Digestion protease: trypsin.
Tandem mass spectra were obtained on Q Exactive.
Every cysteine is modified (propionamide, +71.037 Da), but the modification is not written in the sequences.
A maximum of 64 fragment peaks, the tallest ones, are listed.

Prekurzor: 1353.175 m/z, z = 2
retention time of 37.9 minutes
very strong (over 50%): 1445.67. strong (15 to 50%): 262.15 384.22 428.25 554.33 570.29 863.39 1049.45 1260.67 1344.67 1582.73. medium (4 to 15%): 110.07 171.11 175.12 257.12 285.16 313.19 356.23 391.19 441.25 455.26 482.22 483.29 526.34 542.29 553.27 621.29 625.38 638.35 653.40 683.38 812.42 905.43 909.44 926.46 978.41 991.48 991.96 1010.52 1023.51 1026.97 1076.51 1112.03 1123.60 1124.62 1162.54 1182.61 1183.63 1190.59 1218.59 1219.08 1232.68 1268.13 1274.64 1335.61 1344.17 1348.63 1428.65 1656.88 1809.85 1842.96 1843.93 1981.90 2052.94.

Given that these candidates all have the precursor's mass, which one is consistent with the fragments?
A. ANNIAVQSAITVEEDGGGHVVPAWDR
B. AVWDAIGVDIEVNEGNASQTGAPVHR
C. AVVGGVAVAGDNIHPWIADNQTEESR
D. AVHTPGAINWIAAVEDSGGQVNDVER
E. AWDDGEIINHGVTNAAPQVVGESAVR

C, i.e. AVVGGVAVAGDNIHPWIADNQTEESR.

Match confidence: 99%
Marked peaks: imm. H (110.07); b2+ (171.11); y1+ (175.12); y2+ (262.15); int. GGVA (285.16); int. VVGG (313.19); a5+ (356.23); b5+ (384.22); y3+ (391.19); b6+ (483.29); b7+ (554.33); y5+ (621.29); b8+ (653.40); y7+ (863.39); y15++ (905.43); y8+ (978.41); b12+ (1010.52); y18++ (1026.97); y9+ (1049.45); y19++ (1076.51); y20++ (1112.03); b13+ (1123.60); y10+ (1162.54); y23++ (1218.59); y23++ isotope (1219.08); a14+ (1232.68); b14+ (1260.67); y24++ (1268.13); p-H2O++ (1344.17); p-NH3++ (1344.67); y11+ (1348.63); y12-NH3+ (1428.65); y12+ (1445.67); y13+ (1582.73); b17+ (1656.88); y15+ (1809.85); b19+ (1842.96); y17+ (1981.90); y18+ (2052.94)